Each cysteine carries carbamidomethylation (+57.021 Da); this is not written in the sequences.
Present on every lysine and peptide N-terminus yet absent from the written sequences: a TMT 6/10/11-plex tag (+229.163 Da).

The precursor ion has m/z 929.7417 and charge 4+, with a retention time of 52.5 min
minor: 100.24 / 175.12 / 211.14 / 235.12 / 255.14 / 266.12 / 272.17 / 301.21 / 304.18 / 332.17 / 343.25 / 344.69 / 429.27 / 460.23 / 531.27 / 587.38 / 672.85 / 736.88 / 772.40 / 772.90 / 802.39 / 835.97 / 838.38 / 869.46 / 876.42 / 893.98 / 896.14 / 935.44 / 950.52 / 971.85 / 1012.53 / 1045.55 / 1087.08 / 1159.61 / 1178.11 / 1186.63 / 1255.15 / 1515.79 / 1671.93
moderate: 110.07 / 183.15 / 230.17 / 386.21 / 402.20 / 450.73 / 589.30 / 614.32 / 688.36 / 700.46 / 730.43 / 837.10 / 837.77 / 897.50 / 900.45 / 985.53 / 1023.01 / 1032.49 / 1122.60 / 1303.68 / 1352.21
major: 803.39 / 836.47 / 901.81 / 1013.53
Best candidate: AQCVDPIPPHQACLIDPDKLIFDLDNPR (prob. 0.99)
PTMs: only the fixed ones
Calculated mass: 3714.9268 Da
Explained intensity: 81%
Bonds covered: 21 of 27
From protein: ParB/Sulfiredoxin domain-containing protein (E8L03_15305, A0ABX6NI30)
Residues: 3-30
Protein's organism: Oceanidesulfovibrio marinus
Precursor neutral mass: 3714.938 Da
Termini: one end was not made by the enzyme
Order not fixed by the main ion series: C13-L14, P17-D18, K19-I21, F22-D23, L24-D25
Peaks accounted for: imm. H = 110.07 | y1 = 175.12 | internal PI-CO = 183.15 | internal PI = 211.14 | tag ion = 230.17 | internal PH = 235.12 | y2-NH3 = 255.14 | internal HQ = 266.12 | y2 = 272.17 | b1 = 301.21 | internal PPH = 332.17 | y3 = 386.21 | b2 = 429.27 | internal PPHQ = 460.23 | internal PPHQA = 531.27 | b3 = 589.30 | y5 = 614.32 | b10^2 = 672.85 | b4 = 688.36 | y10^2 = 730.43 | b11^2 = 736.88 | b12^2 = 772.40 | b12^2 13C = 772.90 | b5 = 803.39 | y12^2 = 836.47 | y19^3 = 837.10 | y20^3 = 869.46 | y7 = 876.42 | y13^2 = 893.98 | b6 = 900.45 | y21^3 = 901.81 | y14^2 = 950.52 | y23^3 = 971.85 | a7 = 985.53 | b7 = 1013.53 | b16^2 = 1023.01 | y16^2 = 1087.08 | y17^2 = 1122.60 | y18-NH3^2 = 1178.11 | y18^2 = 1186.63 | y19^2 = 1255.15 | y20^2 = 1303.68 | y21^2 = 1352.21 | y12 = 1671.93

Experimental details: This sample is of Oceanidesulfovibrio marinus origin. Sample conditions: run type: fraction series; strain: CS1; material: cells. Enzymatic digestion was performed using trypsin. Instrument = Q Exactive Plus; fragmentation = HCD.